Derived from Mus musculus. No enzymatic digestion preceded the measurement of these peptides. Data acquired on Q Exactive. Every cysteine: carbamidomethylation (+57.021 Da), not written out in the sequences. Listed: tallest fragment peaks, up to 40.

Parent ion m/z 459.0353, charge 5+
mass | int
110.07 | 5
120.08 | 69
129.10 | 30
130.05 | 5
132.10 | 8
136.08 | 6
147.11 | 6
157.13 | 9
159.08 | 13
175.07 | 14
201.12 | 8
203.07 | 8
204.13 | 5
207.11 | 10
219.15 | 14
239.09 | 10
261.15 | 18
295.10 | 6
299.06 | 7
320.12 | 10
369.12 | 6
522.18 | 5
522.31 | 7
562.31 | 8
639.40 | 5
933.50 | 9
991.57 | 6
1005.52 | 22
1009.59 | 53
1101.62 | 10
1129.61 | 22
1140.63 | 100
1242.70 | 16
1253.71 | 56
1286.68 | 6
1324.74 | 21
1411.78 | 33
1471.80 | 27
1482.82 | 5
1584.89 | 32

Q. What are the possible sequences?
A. DSFGDLSSASAIMGNAKVKAHGK, probability 99%

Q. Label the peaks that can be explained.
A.
| m/z | ion |
|---|---|
| 110.07 | imm(H) |
| 120.08 | imm(F) |
| 129.10 | y_1-H2O |
| 147.11 | y_1 |
| 159.08 | int(SA) |
| 175.07 | a_2 |
| 201.12 | int(LS) |
| 203.07 | b_2 |
| 204.13 | y_2 |
| 320.12 | int(FGD) |
| 522.18 | b_5 |
| 639.40 | y_6 |
| 1009.59 | y_10 |
| 1140.63 | y_11 |
| 1253.71 | y_12 |
| 1324.74 | y_13 |
| 1411.78 | y_14 |
| 1482.82 | y_15 |

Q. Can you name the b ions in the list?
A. b2 and b5.

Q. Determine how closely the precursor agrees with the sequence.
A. The calculated m/z is 459.0348, so the error is +1.1 ppm.

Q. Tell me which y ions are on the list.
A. y1, y2, y6, y10, y11, y12, y13, y14 and y15.

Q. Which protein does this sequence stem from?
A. Hemoglobin subunit beta-1 (Hbb-b1, P02088), residues 44 to 66; it is shared, with other genes numbering 3.